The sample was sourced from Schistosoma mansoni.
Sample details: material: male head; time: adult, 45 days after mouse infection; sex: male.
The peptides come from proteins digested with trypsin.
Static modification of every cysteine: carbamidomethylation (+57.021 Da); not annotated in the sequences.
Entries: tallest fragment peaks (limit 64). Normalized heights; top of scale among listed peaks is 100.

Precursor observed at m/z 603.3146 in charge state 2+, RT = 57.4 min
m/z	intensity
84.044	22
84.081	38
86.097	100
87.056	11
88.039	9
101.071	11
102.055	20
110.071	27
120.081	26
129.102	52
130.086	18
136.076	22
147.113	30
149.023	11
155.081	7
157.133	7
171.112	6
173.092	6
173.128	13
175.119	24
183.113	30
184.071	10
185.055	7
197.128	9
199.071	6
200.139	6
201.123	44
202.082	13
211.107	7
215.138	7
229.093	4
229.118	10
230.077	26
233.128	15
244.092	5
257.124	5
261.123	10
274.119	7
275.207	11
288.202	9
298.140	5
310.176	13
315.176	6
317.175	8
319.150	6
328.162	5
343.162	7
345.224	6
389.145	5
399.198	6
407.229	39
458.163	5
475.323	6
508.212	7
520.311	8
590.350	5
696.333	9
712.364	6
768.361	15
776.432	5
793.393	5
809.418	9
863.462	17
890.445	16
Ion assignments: 147.113 [y1 +K], 275.207 [y2 +K], 475.323 [y4 +SI], 590.350 [y5 +D], 776.432 [y6 +W], 863.462 [y7 +S], 230.077 [b2 +ND], 343.162 [b3 +L], 129.102 [y1-H2O], 130.086 [y1-NH3], 87.056 [a1], 202.082 [a2], 389.145 [int. SWD], 84.081 [immonium K-NH3], 86.097 [immonium L/I], 88.039 [immonium D]
Leading candidate: NDLSWDSIKK
Match confidence: very high, 99%
Also possible: -
Mods: none | Mass error: +4.8 ppm | Explained intensity: 38% | Bonds covered: 7 of 9 | Precursor neutral mass: 1204.615 Da | Residues whose order the peaks leave open: N1-D2, S7-I8